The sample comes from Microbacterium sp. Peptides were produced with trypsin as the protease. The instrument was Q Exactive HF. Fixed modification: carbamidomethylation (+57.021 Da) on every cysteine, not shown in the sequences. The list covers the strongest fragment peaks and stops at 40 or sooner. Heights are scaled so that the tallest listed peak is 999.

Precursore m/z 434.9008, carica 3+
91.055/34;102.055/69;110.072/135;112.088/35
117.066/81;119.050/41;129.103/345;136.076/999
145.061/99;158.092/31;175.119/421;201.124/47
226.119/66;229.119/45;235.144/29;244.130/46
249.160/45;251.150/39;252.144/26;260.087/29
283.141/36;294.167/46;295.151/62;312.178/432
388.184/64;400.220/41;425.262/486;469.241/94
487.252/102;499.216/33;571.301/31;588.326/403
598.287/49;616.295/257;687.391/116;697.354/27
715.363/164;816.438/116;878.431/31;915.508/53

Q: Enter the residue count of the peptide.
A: It contains 11 residues.

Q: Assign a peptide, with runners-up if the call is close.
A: SGDKVEVYLHR
Confidence: very high, 99%
Close rivals: nothing close

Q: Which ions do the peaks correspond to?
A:
y1 175.12
y2 312.18
y3 425.26
y4 588.33
y5 687.39
y6 816.44
y7 915.51
b2 145.06
b3 260.09
b4 388.18
b5 487.25
b5(2+) 244.13
b6 616.30
b7 715.36
b8 878.43
y1-NH3 158.09
y2-H2O 294.17
y2-NH3 295.15
y4-NH3 571.30
b5-H2O 469.24
b6-H2O 598.29
b7-H2O 697.35
a2 117.07
int(VE-CO) 201.12
int(VE) 229.12
int(LH) 251.15
int(GDKV) 400.22
imm. E 102.06
imm. H 110.07
imm. R-NH3 112.09
imm. Y 136.08

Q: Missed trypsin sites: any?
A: 1 in total, after K4.

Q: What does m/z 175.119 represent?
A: m/z 175.119, ion y1, the last residue (R), charge 1+.

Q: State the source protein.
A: Translation elongation factor Ts (tsf, A0ACD4B1G6, Microbacterium maritypicum), residues 145 to 155.

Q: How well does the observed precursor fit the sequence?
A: The calculated m/z equals 434.8982; accordingly, the error equals +6.0 ppm.